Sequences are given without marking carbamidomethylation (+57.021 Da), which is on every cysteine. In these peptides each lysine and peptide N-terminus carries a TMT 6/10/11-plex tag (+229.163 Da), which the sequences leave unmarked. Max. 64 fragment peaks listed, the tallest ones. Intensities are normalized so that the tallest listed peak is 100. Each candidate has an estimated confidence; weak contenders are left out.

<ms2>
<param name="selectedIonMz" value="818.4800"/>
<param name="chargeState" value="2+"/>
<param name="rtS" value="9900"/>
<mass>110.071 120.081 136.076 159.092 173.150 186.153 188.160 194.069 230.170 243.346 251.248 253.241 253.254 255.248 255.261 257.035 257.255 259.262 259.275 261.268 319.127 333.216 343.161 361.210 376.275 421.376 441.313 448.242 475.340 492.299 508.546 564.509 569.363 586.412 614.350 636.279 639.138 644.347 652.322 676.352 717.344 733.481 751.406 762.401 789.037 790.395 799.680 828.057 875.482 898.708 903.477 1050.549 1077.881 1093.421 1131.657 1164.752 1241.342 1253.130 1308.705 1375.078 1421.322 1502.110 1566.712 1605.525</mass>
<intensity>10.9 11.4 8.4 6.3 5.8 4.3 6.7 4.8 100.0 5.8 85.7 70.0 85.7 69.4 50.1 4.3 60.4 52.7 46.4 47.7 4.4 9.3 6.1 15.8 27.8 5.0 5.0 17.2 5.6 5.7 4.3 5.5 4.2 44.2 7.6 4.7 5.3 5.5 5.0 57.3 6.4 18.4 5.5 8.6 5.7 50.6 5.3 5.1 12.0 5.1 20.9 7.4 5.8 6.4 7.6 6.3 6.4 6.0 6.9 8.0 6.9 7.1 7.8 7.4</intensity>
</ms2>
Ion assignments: 120.081 (imm F), 230.170 (intact tag), 333.216 (a1), 343.161 (int(IDN)), 361.210 (b1), 376.275 (y1), 448.242 (b2), 586.412 (y3), 676.352 (b4), 733.481 (y4), 762.401 (a5), 790.395 (b5), 875.482 (a6), 903.477 (b6), 1050.549 (b7)
Possible sequences:
  MSIDNIFPLK [99%]
PTMs: only the fixed ones | Calculated mass: 1634.9471 Da | Error: -1.0 ppm | Share of listed intensity explained: 33% | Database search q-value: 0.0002 | Protein: Contactin associated protein-like 2 (MGAL_10B056265, A0A8B6CA87) | Residues: 248-257 | Organism: Mytilus galloprovincialis | Residues the ladder does not order: I3-D4, P8-L9

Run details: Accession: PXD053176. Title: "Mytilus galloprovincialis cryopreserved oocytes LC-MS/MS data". The origin of the sample is Mytilus galloprovincialis. Experimental condition: material: oocytes; multiplexed conditions: seawater control, DMSO 1.5 M, ethylene glycol 1.5 M, each cryoprotectant with flash freezing or monitored slow freezing; fraction: 7. Peptides were produced with trypsin as the protease. The mass spectrometer used for acquisition was LTQ Orbitrap Elite.